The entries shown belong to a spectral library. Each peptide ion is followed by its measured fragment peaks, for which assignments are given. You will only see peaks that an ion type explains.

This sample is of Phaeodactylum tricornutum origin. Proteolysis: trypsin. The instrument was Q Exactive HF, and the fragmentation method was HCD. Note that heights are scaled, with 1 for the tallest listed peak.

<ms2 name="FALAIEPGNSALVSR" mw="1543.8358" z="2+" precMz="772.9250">
<productMz>120.081 157.134 175.120 185.128 191.118 219.113 243.135 256.166 332.197 375.239 403.233 545.345 803.436 883.463 900.490 1012.507 1029.534 1142.619 1213.646</productMz>
<intensity>0.312 0.110 0.108 0.177 0.153 0.469 0.022 0.095 0.405 0.090 0.173 0.032 0.046 0.028 1.000 0.042 0.283 0.227 0.121</intensity>
<annotation>"Imm-F" "int(AL-CO)" "y1" "int(AL)" "a2" "b2" "int(IE)" "int(ALA)" "b3" "a4" "b4" "y5" "y8" "y9-NH3" "y9" "y10-NH3" "y10" "y11" "y12"</annotation>
</ms2>
How sure: firm

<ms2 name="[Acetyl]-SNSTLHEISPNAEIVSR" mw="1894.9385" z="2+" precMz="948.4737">
<productMz>110.071 175.118 226.082 244.092 267.109 331.124 380.192 414.162 527.243 682.318 811.353 885.473 972.507 1085.590 1214.632 1351.696</productMz>
<intensity>0.690 0.667 0.136 0.599 0.232 0.164 0.157 0.586 0.164 0.258 0.663 0.509 0.822 0.887 0.794 1.000</intensity>
<annotation>"Imm-H" "y1" "b2-H2O" "b2" "int(HE)" "b3" "int(LHE)" "b4-H2O" "b5-H2O" "b6" "b7" "y8" "y9" "y10" "y11" "y12"</annotation>
</ms2>
How sure: firm

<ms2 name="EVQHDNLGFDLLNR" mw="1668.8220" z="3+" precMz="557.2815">
<productMz>101.071 102.056 110.072 120.081 175.119 201.123 229.119 235.109 263.104 272.136 289.161 320.125 367.136 385.220 402.247 476.227 494.241 515.329 591.252 609.266 612.342 630.355 705.300 723.299 777.424 834.445 875.398 893.399</productMz>
<intensity>0.031 0.047 0.108 1.000 0.190 0.206 0.094 0.028 0.041 0.045 0.080 0.031 0.026 0.028 0.256 0.032 0.024 0.355 0.070 0.044 0.024 0.309 0.189 0.138 0.044 0.188 0.035 0.029</intensity>
<annotation>"Imm-Q" "a1" "Imm-H" "Imm-F" "y1" "a2" "b2" "int(FD-CO)" "int(FD)" "y2-NH3" "y2" "int(GFD)" "int(HDN)" "y3-NH3" "y3" "b4-H2O" "b4" "y4" "b5-H2O" "b5" "y5-H2O" "y5" "b6-H2O" "b6" "y6" "y7" "b8-H2O" "b8"</annotation>
</ms2>
How sure: firm